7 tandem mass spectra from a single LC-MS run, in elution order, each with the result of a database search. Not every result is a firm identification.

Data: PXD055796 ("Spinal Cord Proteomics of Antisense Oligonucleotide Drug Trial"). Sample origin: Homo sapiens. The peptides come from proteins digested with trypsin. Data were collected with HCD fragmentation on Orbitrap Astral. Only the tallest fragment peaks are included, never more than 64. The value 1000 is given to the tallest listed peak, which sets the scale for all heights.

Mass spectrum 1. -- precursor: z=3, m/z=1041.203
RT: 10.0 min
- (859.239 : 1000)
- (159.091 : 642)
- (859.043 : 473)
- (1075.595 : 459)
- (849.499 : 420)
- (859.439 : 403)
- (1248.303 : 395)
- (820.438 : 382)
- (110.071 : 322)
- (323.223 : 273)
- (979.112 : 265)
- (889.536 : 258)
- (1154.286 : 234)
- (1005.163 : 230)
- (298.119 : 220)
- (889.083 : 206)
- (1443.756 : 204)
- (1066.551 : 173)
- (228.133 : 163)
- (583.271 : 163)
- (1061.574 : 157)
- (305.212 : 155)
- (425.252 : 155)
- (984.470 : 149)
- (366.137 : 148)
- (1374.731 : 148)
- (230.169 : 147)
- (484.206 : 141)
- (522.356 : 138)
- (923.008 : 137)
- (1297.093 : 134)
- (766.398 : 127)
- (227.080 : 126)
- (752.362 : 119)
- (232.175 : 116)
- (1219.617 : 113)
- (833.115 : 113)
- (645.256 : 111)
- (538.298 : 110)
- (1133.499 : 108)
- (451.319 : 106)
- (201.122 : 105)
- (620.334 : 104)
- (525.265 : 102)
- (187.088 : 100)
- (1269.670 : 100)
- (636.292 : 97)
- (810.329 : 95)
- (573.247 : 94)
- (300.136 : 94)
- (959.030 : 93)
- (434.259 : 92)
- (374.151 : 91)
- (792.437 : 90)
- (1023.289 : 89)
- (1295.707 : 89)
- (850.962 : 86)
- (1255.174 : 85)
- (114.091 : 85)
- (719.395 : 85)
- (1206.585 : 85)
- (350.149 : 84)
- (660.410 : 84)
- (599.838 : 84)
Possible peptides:
#1 [TMTpro]-EVESALQTVDLNEGDAAPEPTEAK[TMTpro], 90%
Calculated mass: 3120.5960 Da
Share of listed intensity explained: 19%
Ion assignments: 451.32 -> y1 | 522.36 -> y2 | 849.50 -> y5 | 425.25 -> y5 2+ | 1075.60 -> y7 | 538.30 -> y7 2+ | 434.26 -> b1 | 820.44 -> b5 | 1061.57 -> b7 | 792.44 -> a5 | 305.21 -> whole tag

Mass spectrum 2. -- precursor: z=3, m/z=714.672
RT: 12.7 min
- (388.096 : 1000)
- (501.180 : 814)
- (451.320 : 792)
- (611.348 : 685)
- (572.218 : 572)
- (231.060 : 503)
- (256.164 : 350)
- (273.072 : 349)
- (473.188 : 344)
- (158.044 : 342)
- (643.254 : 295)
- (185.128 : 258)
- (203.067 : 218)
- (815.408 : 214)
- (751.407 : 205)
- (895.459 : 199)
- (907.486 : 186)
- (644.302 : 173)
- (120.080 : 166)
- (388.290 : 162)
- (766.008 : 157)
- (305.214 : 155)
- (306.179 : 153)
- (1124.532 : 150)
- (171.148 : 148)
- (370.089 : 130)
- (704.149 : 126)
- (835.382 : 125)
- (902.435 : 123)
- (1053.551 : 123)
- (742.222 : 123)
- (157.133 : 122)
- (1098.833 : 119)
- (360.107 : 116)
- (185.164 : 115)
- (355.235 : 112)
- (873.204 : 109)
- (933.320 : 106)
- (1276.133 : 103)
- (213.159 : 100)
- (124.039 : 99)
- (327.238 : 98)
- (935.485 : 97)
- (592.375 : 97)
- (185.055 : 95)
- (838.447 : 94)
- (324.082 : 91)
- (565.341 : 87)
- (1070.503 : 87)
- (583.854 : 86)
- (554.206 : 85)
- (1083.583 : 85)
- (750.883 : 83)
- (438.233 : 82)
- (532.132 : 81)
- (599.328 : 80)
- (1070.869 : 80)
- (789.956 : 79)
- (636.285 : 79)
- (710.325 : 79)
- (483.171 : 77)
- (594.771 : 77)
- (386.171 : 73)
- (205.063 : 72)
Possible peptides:
#1 [Acetyl]-DDDIAALVVDNGSGM[Oxidation]C[Carbamidomethyl]K[TMTpro], 99%
Calculated mass: 2140.9941 Da
Share of listed intensity explained: 73%
Ion assignments: 451.32 -> y1 | 611.35 -> y2 | 306.18 -> y2 2+ | 815.41 -> y4 | 902.44 -> y5 | 594.77 -> y8 2+ | 644.30 -> y9 2+ | 935.49 -> y15 2+ | 158.04 -> b1 | 273.07 -> b2 | 388.10 -> b3 | 501.18 -> b4 | 572.22 -> b5 | 643.25 -> b6 | 751.41 -> y4-CH4SO | 895.46 -> y6-CH4SO | 1124.53 -> y8-CH4SO | 370.09 -> b3-H2O | 483.17 -> b4-H2O | 554.21 -> b5-H2O | 360.11 -> a3 | 473.19 -> a4 | 157.13 -> internal IA-CO | 185.13 -> internal IA | 185.16 -> internal LV-CO | 203.07 -> internal DD-CO | 205.06 -> internal GM[Oxidation] | 213.16 -> internal LV | 231.06 -> internal DD | 256.16 -> internal IAA | 355.24 -> internal AALV | 305.21 -> whole tag

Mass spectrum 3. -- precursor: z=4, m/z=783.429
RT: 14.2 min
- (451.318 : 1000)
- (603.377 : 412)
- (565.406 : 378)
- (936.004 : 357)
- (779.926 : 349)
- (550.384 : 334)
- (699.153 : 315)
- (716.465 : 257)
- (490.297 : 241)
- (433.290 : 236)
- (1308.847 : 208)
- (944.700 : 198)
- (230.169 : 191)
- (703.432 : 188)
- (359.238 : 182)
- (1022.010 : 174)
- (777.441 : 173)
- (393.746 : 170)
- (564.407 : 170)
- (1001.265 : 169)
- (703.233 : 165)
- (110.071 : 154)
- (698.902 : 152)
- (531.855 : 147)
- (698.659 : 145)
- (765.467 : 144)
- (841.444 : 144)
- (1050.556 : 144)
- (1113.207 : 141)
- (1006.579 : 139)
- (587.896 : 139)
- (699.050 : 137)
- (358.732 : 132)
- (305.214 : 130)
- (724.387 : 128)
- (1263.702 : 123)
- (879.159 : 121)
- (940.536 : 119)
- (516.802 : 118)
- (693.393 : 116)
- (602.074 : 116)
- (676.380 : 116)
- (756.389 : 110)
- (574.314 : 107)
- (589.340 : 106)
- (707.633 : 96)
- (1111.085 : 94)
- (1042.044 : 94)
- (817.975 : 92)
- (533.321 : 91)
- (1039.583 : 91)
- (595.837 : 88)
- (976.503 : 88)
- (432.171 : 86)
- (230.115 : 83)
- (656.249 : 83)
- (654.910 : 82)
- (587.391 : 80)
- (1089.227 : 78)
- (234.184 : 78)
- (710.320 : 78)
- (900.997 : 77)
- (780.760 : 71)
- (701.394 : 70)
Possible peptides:
#1 [TMTpro]-GQILSSAADIAATVQHTMAC[Carbamidomethyl]HLVK[TMTpro], 90%
Calculated mass: 3129.6924 Da
Share of listed intensity explained: 32%
Ion assignments: 451.32 -> y1 | 550.38 -> y2 | 1263.70 -> y8 | 936.00 -> y14 2+ | 490.30 -> b2 | 603.38 -> b3 | 716.47 -> b4 | 1050.56 -> b18 2+ | 756.39 -> y10-NH3 2+ | 1042.04 -> b18-NH3 2+ | 230.12 -> internal SAA | 110.07 -> H immonium | 305.21 -> whole tag

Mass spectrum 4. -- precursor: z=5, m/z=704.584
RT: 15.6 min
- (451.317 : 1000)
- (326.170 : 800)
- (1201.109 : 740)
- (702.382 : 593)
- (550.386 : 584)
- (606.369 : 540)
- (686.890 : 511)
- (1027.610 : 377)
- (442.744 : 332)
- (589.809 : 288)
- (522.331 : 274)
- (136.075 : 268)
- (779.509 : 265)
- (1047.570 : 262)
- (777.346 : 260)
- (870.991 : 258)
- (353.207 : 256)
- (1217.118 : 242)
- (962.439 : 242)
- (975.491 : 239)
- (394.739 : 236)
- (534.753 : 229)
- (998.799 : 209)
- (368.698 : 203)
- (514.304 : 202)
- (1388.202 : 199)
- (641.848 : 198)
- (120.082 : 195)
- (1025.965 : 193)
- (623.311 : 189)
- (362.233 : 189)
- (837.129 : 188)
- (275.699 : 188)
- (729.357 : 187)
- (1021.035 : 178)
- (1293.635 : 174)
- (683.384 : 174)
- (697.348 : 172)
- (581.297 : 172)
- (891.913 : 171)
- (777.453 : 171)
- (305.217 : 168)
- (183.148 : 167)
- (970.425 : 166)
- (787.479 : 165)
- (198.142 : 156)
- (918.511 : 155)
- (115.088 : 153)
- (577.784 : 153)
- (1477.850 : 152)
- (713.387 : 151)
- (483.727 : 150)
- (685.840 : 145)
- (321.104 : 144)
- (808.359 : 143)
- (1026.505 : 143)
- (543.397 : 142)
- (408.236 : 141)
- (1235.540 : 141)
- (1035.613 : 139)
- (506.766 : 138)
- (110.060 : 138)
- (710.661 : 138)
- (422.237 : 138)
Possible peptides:
#1 [TMTpro]-YYALC[Carbamidomethyl]GFGGVLSC[Carbamidomethyl]GLTHTAVVPLDLVK[TMTpro], 60%
Ion assignments: 451.32 -> y1 | 550.39 -> y2 | 275.70 -> y2 2+ | 702.38 -> b3 | 975.49 -> b5 | 1293.64 -> b9 | 326.17 -> internal PLD | 120.08 -> F immonium | 136.08 -> Y immonium | 305.22 -> whole tag

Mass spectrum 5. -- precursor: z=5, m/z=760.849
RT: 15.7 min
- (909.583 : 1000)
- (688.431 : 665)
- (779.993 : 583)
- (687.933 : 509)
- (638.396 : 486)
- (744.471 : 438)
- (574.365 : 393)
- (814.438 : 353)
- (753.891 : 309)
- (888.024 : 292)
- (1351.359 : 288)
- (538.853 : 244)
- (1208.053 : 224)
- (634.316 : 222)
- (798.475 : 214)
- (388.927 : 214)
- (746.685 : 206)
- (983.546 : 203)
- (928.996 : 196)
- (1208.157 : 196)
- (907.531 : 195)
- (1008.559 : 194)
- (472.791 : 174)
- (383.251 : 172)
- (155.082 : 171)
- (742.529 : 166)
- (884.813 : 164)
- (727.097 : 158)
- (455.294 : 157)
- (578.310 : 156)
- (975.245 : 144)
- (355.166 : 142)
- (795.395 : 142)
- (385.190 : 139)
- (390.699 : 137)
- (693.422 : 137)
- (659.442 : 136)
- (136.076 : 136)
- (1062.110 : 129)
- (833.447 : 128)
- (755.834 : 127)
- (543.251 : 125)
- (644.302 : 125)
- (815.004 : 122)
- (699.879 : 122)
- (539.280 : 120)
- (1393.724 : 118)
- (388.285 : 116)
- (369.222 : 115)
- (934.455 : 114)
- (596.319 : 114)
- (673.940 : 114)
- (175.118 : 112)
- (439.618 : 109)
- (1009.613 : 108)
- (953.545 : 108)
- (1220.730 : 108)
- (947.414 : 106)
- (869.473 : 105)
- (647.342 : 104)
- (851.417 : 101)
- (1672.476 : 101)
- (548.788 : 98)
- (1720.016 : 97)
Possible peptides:
#1 [TMTpro]-K[TMTpro]PEIAQVIASYTATGPEQLTLAPGQLILIR, 90%
Calculated mass: 3799.2108 Da
Share of listed intensity explained: 38%
Ion assignments: 175.12 -> y1 | 909.58 -> y8 | 455.29 -> y8 2+ | 538.85 -> b4 2+ | 574.37 -> b5 2+ | 638.40 -> b6 2+ | 687.93 -> b7 2+ | 744.47 -> b8 2+ | 779.99 -> b9 2+ | 815.00 -> b10-NH3 2+ | 539.28 -> internal PEIAQ | 136.08 -> Y immonium | 688.43 -> b7 2+ iso1

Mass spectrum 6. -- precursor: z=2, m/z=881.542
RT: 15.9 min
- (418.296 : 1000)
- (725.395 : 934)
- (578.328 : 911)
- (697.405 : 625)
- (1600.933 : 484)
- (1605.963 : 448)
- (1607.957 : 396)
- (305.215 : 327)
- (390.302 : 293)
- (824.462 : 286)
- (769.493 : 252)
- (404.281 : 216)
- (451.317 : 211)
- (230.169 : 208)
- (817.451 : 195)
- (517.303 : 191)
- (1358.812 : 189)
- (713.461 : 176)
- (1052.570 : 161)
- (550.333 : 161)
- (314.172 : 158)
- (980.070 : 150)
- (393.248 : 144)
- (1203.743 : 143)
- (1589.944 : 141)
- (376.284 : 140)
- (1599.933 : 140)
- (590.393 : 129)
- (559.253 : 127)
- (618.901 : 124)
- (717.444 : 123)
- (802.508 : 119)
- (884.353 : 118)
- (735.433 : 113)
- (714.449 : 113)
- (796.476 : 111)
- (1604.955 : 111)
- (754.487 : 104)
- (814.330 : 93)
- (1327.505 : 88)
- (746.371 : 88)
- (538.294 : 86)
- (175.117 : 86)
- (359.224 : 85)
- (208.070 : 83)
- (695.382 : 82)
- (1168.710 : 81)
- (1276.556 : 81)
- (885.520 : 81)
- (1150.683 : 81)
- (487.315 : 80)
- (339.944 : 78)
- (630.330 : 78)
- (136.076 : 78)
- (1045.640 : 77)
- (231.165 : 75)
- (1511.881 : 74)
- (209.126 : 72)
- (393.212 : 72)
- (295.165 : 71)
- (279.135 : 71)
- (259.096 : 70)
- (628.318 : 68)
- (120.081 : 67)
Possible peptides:
#1 [TMTpro]-VAELYLPLLSIAR, 90%
Calculated mass: 1761.0725 Da
Share of listed intensity explained: 14%
Ion assignments: 175.12 -> y1 | 769.49 -> y7 | 1045.64 -> y9 | 1358.81 -> y12 | 404.28 -> b1 | 717.44 -> b4 | 1203.74 -> b8 | 376.28 -> a1 | 136.08 -> Y immonium | 305.22 -> whole tag

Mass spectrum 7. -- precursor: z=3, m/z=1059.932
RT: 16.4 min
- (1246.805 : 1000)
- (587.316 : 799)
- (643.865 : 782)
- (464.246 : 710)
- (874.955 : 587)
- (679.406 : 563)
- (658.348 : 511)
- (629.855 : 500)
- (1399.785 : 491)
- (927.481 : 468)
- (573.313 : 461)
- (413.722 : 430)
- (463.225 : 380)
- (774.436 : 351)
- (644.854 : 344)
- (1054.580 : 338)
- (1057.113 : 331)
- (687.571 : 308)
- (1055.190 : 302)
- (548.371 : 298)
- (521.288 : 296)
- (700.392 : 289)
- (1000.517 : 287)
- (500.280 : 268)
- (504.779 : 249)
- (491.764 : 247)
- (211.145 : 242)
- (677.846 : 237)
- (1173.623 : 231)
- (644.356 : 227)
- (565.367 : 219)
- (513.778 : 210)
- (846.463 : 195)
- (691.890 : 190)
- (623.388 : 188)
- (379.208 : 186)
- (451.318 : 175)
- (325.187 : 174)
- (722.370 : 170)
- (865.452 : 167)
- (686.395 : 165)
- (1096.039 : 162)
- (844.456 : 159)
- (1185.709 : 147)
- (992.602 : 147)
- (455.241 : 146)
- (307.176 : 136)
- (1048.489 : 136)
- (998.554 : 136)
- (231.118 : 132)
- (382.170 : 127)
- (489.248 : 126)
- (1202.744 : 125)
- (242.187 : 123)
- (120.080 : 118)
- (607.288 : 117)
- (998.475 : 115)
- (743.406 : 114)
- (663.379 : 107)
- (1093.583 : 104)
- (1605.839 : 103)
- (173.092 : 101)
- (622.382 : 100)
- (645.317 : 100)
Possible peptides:
#1 [TMTpro]-ESHPATVFILFSDLNPLVTLGGNK[TMTpro], 99%
Calculated mass: 3176.7731 Da
Share of listed intensity explained: 48%
Ion assignments: 451.32 -> y1 | 565.37 -> y2 | 622.38 -> y3 | 679.41 -> y4 | 992.60 -> y7 | 1202.74 -> y9 | 521.29 -> b2 | 658.35 -> b3 | 413.72 -> b5 2+ | 927.48 -> b6 | 464.25 -> b6 2+ | 513.78 -> b7 2+ | 1173.62 -> b8 | 587.32 -> b8 2+ | 643.87 -> b9 2+ | 1399.79 -> b10 | 700.39 -> b10 2+ | 874.96 -> b13 2+ | 1093.58 -> b17 2+ | 1185.71 -> y9-NH3 | 455.24 -> b6-H2O 2+ | 504.78 -> b7-H2O 2+ | 173.09 -> internal AT | 211.15 -> internal PL | 325.19 -> internal LNP | 120.08 -> F immonium